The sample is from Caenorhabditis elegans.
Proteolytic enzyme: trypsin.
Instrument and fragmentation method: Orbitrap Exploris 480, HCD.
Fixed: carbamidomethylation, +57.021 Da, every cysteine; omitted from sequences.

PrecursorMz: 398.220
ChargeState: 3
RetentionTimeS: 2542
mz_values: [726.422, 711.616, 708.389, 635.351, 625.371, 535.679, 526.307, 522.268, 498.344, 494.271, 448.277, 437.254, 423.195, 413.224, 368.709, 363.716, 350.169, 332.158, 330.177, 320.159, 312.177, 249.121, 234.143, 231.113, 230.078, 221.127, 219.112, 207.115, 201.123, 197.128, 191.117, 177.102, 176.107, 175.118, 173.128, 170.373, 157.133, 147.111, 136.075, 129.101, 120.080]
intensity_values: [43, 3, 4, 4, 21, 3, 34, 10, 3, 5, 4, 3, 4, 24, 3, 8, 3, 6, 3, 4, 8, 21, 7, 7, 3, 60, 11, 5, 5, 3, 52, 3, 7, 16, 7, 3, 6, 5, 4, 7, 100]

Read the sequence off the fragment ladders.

Neutral mass 1191.638 Da (precursor m/z 398.220, 3+).

y series read C-terminus first; origin at water plus a proton (19.018):
y1 175.118: +156.100 = R
y2 312.177: +137.059 = H
y3 413.224: +101.047 = T
y4 526.307: +113.083 = L/I
y5 625.371: +99.064 = V
y6 726.422: +101.051 = T
Last y ion to MH+: 466.22 = a gap of unknown composition

b ladder, read from the N-terminal end, beginning with a proton (1.007):
b2 219.112: +218.105 = perhaps A + F (order unknown)
b3 320.159: +101.047 = T

The complement of y 726.422 lies 147.07 from b 320.159: F

Reading, N- to C-terminus: [gap 218.105]TFTVLTHR (unresolved stretches are given as masses). Mass does not tell L from I, so L stands for either.

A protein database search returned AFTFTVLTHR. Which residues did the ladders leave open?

AF accounts for the 218.105 gap (calc. 218.106).
Total: 1191.640 Da calculated, 1191.638 Da from the precursor.

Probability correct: 99%
Fragment annotation:
120.080 → imm. F
221.127 → FT-28 internal
191.117 → a2
726.422 → y6
526.307 → y4
413.224 → y3
625.371 → y5
249.121 → FT internal
175.118 → y1
219.112 → b2
312.177 → y2
363.716 → y6^2+
173.128 → TV-28 internal
231.113 → FT-18 internal
332.158 → TFT-18 internal
201.123 → TV internal
207.115 → y3^2+
320.159 → b3
437.254 → y7^2+
350.169 → TFT internal